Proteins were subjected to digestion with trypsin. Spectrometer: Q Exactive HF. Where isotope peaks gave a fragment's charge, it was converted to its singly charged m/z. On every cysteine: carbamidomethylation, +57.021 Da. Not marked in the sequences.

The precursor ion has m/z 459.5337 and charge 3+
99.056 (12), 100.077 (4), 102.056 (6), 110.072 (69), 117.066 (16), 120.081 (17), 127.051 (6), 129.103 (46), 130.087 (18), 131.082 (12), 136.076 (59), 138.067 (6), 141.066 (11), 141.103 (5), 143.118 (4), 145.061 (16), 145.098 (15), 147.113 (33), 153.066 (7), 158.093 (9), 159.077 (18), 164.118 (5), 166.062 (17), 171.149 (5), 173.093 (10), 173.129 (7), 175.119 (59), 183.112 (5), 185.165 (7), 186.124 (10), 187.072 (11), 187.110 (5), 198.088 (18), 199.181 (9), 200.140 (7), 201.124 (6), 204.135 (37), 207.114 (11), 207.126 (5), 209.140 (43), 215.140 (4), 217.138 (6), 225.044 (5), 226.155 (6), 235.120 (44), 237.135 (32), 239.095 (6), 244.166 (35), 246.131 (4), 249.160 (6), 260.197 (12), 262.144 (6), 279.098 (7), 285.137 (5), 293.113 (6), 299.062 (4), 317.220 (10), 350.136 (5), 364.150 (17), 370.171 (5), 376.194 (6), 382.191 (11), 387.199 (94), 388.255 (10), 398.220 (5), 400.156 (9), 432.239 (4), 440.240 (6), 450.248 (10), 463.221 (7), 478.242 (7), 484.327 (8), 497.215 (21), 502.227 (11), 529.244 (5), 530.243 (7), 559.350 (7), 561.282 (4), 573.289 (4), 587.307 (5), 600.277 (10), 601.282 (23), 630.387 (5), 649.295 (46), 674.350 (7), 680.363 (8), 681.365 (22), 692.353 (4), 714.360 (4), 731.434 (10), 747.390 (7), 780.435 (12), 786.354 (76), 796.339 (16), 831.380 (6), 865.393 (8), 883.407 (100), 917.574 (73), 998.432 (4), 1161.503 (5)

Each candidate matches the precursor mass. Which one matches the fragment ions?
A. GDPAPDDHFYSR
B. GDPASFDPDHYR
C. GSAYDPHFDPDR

Answer: C, GSAYDPHFDPDR.

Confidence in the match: confident, 99%
Fragment annotation:
- y1, 175.119
- y3, 387.199
- y4, 502.227
- y5, 649.295
- y6, 786.354
- y7, 883.407
- y8, 998.432
- y9, 1161.503
- b2, 145.061
- y1-NH3, 158.093
- y3-NH3, 370.171
- y7-H2O, 865.393
- b2-H2O, 127.051
- b3-H2O, 198.088
- a2, 117.066
- AYD internal, 350.136
- PHF internal, 382.191
- DPHF internal, 497.215
- immonium H, 110.072
- immonium F, 120.081
- immonium Y, 136.076